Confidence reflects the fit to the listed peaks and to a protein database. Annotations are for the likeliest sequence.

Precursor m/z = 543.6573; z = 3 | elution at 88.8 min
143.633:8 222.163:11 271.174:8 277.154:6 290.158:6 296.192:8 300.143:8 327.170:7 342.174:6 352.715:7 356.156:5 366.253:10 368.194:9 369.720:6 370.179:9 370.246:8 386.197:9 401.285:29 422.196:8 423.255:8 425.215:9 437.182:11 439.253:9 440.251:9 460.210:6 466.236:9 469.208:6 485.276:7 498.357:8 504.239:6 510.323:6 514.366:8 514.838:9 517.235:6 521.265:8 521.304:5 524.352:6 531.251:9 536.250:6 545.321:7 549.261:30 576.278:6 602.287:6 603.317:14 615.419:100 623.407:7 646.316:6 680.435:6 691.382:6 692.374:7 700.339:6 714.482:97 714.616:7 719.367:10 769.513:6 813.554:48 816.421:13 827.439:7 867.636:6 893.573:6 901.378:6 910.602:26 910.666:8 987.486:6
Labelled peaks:
y3 401.29
y4 514.37
y5 615.42
y6 714.48
y7 813.55
y8 910.60
b2 277.15
b5 549.26
b7 719.37
b8 816.42
y2-NH3 271.17
y8-NH3 893.57
b4-H2O 460.21
b5-H2O 531.25
a5 521.27
int(PVVTI) 510.32
int(PVVTIL) 623.41
Peptide candidates:
1) YLSNAVAPVVTILIR	high, 99%
Elemental formula: C76H129N19O20; Explained intensity: 55%; Bonds covered: 8 of 14; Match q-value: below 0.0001; Residues whose order the peaks leave open: Y1-L2, S3-A5, V6-A7, L13-R15

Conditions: Proteolytic enzyme: trypsin. Acquisition instrument: timsTOF Pro.